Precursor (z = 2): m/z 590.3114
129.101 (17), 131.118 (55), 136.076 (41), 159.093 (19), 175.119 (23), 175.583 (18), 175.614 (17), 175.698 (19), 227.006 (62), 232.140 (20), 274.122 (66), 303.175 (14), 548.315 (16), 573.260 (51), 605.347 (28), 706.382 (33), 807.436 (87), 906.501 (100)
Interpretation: LC[+57.0215]VTTGPYLR
Probability correct: 0.99
Alternative assignments: none found
Mods: carbamidomethylation on C2 | Calculated mass: 1178.6118 Da | Precursor error: -3.0 ppm | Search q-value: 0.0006 | Protein: Hydroperoxide isomerase ALOXE3 (ALOXE3, Q9BYJ1) | Organism: Homo sapiens | Precursor neutral mass: 1178.608 Da
Fragment matches:
* 175.12 = y1 +R
* 548.32 = y4 +PYL
* 605.35 = y5 +G
* 303.18 = y5²⁺
* 706.38 = y6 +T
* 807.44 = y7 +T
* 906.50 = y8 +V
* 274.12 = b2 +LC[+57.0215]
* 136.08 = immonium Y

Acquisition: The sample was taken from Homo sapiens. Sample details: material: cell lysate; extract: RNA pulldown eluate (biotinylated pgRNA bait). Protein digestion was performed with trypsin. Mass spectrometer Orbitrap Exploris 480, fragmentation HCD.